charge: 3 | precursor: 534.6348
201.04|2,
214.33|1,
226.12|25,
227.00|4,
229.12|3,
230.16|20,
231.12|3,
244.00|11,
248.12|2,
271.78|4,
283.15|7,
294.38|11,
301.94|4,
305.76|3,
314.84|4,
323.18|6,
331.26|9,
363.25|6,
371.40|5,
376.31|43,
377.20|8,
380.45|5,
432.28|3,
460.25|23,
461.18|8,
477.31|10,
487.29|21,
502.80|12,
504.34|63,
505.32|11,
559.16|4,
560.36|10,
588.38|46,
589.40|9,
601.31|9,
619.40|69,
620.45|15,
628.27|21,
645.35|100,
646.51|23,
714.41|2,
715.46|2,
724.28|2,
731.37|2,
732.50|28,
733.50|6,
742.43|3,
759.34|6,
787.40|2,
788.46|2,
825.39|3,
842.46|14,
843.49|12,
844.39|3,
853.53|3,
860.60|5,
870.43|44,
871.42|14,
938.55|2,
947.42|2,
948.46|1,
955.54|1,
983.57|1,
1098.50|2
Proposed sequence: [TMT6plex]-TEQGPQIDQK[TMT6plex]
Chance of being right: 99%
Mods: a TMT 6/10/11-plex tag on the N-terminus and a TMT 6/10/11-plex tag on K10
Formula: C63[13C]8H118N16[15N]2O23
Theoretical neutral mass: 1600.8826 Da
Backbone bonds with an ion: 9 of 9
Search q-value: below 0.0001
Protein match: Retinaldehyde dehydrogenase 3 (Aldh1a3, Q9JHW9)
Species: Mus musculus
Order not shown by the fragments: none
Labelled peaks: {"376.31": "y1", "504.34": "y2", "619.40": "y3", "732.50": "y4", "860.60": "y5", "331.26": "b1", "460.25": "b2", "588.38": "b3", "645.35": "b4", "742.43": "b5", "870.43": "b6", "983.57": "b7", "1098.50": "b8", "487.29": "y2-NH3", "601.31": "y3-H2O", "714.41": "y4-H2O", "853.53": "b6-NH3", "432.28": "a2", "560.36": "a3", "842.46": "a6 or y5-H2O", "377.20": "y1 13C", "461.18": "b2 13C", "505.32": "y2 13C", "589.40": "b3 13C", "620.45": "y3 13C", "646.51": "b4 13C", "733.50": "y4 13C", "871.42": "b6 13C"}

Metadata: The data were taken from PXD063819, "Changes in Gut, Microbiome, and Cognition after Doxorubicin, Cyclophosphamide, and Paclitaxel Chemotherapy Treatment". The sample originates from Mus musculus. Enzymatic digestion was performed using trypsin. Instrument used: Orbitrap Eclipse. Fragments were measured at unit resolution, so match them within 0.5 m/z.